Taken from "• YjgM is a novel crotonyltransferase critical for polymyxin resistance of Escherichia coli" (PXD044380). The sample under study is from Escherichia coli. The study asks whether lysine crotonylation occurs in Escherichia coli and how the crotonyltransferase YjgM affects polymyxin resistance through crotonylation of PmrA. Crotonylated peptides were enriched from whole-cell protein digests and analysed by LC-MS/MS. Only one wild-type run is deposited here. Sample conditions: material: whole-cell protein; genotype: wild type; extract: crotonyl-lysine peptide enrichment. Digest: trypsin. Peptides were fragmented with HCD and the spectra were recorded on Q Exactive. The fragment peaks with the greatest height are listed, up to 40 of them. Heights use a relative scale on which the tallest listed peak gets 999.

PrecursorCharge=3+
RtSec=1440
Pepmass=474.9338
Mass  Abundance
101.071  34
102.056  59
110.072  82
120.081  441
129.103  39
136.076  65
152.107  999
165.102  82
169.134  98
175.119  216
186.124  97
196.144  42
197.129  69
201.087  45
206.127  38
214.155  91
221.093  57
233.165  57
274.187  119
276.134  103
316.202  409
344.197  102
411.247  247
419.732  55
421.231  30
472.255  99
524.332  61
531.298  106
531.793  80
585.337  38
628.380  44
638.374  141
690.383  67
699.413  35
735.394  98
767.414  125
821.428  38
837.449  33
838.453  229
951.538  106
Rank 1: K(+68.03)FQLAENIHVR (99%)
Modifications: crotonylation on K1
Molecular formula: C65H103N19O17
Theoretical neutral mass: 1421.7779 Da
Mass error: +1.1 ppm
Share of listed intensity explained: 62%
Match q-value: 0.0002
Protein: Small heat shock protein IbpA (ibpA, P0C055)
Residues: 98-108
Neutral mass: 1421.780 Da
Order not shown by the fragments: K1-F2
Peak annotations:
101.071: imm(Q)
102.056: imm(E)
110.072: imm(H)
120.081: imm(F)
169.134: a1
175.119: y1
201.087: internal-AE
206.127: y3²⁺
274.187: y2
276.134: internal-FQ
316.202: a2
344.197: b2
411.247: y3
419.732: y7²⁺
472.255: b3
524.332: y4
531.298: y9-H2O²⁺
531.793: y9-NH3²⁺
585.337: b4
638.374: y5
767.414: y6
821.428: y7-NH3
838.453: y7
951.538: y8